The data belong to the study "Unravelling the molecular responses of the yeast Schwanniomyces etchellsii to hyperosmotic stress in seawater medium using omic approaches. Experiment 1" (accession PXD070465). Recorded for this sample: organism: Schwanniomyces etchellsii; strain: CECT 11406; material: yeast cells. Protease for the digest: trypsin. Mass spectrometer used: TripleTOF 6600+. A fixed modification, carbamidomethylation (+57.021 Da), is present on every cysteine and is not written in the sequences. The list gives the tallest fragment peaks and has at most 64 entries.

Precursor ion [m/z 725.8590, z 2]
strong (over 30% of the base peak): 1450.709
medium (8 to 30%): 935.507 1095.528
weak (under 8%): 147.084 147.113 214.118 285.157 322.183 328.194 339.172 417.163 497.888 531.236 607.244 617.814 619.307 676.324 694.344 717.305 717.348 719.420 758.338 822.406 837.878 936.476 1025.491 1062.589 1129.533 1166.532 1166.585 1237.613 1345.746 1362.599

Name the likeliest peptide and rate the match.
VNAACIENKEFR [99%]

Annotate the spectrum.
y2	322.183
y6	822.406
y7	935.507
y8	1095.528
y9	1166.585
y10	1237.613
y10^2	619.307
y11^2	676.324
b2	214.118
b3	285.157
b7	758.338
b10	1129.533
b4-17	339.172
precursor-17^2	717.348
precursor	1450.709

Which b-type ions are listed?
b2, b3, b7 and b10.

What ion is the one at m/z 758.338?
The ion at m/z 758.338 is b7, corresponding to the first 7 residues (VNAACIE), charge 1+.